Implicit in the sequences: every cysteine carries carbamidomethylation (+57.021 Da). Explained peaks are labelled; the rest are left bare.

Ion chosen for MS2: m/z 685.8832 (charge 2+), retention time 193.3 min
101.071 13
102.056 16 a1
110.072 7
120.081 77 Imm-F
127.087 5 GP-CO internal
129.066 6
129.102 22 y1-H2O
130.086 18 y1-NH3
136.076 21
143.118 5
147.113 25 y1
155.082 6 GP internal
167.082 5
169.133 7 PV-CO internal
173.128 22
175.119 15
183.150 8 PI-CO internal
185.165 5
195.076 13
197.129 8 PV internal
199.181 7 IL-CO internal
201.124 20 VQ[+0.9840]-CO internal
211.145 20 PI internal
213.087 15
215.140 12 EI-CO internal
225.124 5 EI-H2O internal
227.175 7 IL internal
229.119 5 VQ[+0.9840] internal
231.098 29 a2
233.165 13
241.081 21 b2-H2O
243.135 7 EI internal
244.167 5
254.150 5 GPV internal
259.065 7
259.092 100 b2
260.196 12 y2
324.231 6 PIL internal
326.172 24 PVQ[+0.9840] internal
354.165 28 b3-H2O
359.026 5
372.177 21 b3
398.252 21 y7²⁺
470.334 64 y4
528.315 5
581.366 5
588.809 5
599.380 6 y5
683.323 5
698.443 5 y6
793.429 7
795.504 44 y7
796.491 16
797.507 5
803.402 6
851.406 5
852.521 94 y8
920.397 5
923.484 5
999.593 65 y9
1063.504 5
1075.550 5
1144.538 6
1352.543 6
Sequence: EEIFGPVQ[+0.9840]PILK
Confidence: near certain, 99%
Elemental formula: C65H103N13O19
Precursor error: +1.8 ppm
Matched intensity: 77%
Bond coverage: 9 of 11
Taxon: Homo sapiens
Neutral mass: 1369.752 Da
Residues whose order the peaks leave open: P9-I10

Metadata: The sample was sourced from Homo sapiens. Conditions of this sample: material: cell line; strain: OVCA433. The enzyme used for digestion was trypsin. Note that fragmentation was by HCD.